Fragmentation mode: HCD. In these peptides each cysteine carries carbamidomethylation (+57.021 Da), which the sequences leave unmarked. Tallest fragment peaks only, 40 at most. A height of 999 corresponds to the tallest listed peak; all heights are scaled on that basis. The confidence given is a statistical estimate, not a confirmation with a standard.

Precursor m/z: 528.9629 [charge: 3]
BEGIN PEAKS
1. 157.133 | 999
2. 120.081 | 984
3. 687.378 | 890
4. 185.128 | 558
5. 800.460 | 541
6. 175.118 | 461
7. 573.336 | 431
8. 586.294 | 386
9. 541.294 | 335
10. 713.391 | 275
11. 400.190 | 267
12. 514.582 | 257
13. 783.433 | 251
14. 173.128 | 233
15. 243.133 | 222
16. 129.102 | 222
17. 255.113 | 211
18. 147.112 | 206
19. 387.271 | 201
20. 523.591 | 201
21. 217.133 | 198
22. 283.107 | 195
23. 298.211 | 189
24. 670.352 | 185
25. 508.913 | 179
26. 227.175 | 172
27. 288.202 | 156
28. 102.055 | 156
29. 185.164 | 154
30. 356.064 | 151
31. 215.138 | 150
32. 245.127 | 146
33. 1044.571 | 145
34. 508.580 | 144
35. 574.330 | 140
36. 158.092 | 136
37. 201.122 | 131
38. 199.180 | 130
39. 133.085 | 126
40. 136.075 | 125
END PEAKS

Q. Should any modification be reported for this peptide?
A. No, nothing to report.

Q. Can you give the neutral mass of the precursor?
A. Using (m/z − 1.00728) × 3, the mass is 1583.867 Da.

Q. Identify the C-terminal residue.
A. Arginine, i.e. R.

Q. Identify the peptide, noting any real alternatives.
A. AIIENPFLNGEVIR
Confidence in the match: almost certain
Close rivals: none

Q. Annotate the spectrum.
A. [(102.055, "Imm-E"), (120.081, "Imm-F"), (157.133, "a2"), (158.092, "y1-NH3"), (175.118, "y1"), (185.128, "b2"), (199.180, "internal II-CO"), (215.138, "internal IE-CO"), (217.133, "internal PF-CO"), (227.175, "internal II"), (243.133, "internal IE"), (245.127, "internal PF"), (288.202, "y2"), (298.211, "b3"), (387.271, "y3"), (541.294, "b5"), (573.336, "y5"), (670.352, "y6-NH3"), (687.378, "y6"), (783.433, "y7-NH3"), (800.460, "y7"), (1044.571, "y9")]

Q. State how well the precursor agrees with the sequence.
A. The m/z calculates to 528.9630, so the error is -0.2 ppm.